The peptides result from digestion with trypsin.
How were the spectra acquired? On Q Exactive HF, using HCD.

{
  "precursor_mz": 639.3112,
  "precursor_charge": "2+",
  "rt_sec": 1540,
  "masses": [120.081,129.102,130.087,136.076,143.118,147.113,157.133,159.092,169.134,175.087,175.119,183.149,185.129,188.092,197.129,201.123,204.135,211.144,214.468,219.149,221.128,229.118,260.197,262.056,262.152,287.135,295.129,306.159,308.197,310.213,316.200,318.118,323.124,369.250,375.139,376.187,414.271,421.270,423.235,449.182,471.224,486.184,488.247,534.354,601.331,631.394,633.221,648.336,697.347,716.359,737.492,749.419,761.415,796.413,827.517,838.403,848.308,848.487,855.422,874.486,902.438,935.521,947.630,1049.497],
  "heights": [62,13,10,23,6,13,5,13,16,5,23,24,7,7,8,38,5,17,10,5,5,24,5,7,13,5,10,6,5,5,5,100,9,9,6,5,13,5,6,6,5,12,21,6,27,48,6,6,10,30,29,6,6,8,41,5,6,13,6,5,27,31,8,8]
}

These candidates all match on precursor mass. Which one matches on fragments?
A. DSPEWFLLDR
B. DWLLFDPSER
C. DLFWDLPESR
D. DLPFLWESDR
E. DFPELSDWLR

C, sequence DLFWDLPESR. The number of matched b and y ions is 1 for A, 2 for B, 9 for C, 3 for D and 1 for E.

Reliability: almost certain
Fragment matches: 175.119 -> y1 +R; 262.152 -> y2 +S; 488.247 -> y4 +PE; 601.331 -> y5 +L; 716.359 -> y6 +D; 902.438 -> y7 +W; 1049.497 -> y8 +F; 229.118 -> b2 +DL; 376.187 -> b3 +F; 471.224 -> y4-17; 201.123 -> a2; 449.182 -> int FWD; 120.081 -> immonium F; 159.092 -> immonium W